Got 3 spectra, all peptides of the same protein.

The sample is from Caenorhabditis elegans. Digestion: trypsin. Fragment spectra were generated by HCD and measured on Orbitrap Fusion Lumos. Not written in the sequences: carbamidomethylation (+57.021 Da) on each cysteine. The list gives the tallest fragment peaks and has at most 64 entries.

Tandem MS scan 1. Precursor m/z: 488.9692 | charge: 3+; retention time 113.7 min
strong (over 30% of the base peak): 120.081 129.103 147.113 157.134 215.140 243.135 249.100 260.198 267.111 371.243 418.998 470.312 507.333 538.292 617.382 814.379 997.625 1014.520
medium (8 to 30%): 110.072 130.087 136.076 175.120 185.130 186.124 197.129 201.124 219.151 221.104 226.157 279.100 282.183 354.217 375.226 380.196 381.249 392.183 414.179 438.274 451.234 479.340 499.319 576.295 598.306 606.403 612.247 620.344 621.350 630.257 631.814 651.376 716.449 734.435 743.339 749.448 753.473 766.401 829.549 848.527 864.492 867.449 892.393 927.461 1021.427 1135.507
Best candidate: LEPKPALVFVPVR
Confidence: firm, 99%
Fragment matches: 175.120: y1 | 371.243: y3 | 186.124: y3^2 | 470.312: y4 | 617.382: y5 | 716.449: y6 | 997.625: y9 | 499.319: y9^2 | 243.135: b2 | 848.527: b8 | 354.217: y3-NH3 | 215.140: a2 | 282.183: int PAL | 381.249: int PALV | 507.333: int PKPAL | 606.403: int PKPALV | 120.081: F immonium
Looks chimeric with: ALEHFTDLYDIK (3+), giving 147.113: y1 | 185.130: b2 | 260.198: y2 | 375.226: y3 | 451.234: b4 | 538.292: y4 | 598.306: b5 | 651.376: y5 | 766.401: y6 | 814.379: b7 | 867.449: y7 | 927.461: b8 | 1014.520: y8

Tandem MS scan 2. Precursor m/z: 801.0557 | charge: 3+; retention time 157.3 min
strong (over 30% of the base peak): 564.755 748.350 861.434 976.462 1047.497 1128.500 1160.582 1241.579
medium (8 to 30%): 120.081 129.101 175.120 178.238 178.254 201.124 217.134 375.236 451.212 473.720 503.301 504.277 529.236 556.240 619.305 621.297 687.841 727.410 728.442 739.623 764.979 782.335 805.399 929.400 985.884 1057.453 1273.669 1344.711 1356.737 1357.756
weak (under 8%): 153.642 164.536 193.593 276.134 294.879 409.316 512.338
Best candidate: LAEHDDTFQALLADIEDESLR
Confidence: firm, 99%
Fragment matches: 175.120: y1 | 375.236: y3 | 504.277: y4 | 619.305: y5 | 748.350: y6 | 861.434: y7 | 976.462: y8 | 1047.497: y9 | 1160.582: y10 | 1273.669: y11 | 1344.711: y12 | 782.335: b7 | 929.400: b8 | 1057.453: b9 | 529.236: b9^2 | 1128.500: b10 | 564.755: b10^2 | 1241.579: b11 | 621.297: b11^2 | 556.240: b10-NH3^2 | 201.124: int SL | 276.134: int FQ | 120.081: F immonium

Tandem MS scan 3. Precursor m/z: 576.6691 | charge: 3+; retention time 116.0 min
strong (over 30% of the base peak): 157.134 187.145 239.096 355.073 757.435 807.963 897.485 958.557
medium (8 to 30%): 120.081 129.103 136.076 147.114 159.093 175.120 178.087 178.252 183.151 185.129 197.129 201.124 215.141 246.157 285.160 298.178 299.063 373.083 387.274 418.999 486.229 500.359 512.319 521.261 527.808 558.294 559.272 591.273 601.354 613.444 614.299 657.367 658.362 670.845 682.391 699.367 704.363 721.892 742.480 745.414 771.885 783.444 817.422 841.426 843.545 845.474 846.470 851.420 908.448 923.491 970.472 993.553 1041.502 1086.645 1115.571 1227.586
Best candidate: LTAELNKDTELIVLR
Confidence: firm, 99%
Fragment matches: 175.120: y1 | 387.274: y3 | 500.359: y4 | 613.444: y5 | 742.480: y6 | 843.545: y7 | 958.557: y8 | 1086.645: y9 | 757.435: y13^2 | 807.963: y14^2 | 215.141: b2 | 1115.571: b10 | 558.294: b10^2 | 197.129: b2-H2O | 187.145: a2

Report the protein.
U5 small nuclear ribonucleoprotein 200 kDa helicase (snrp-200, Q9U2G0).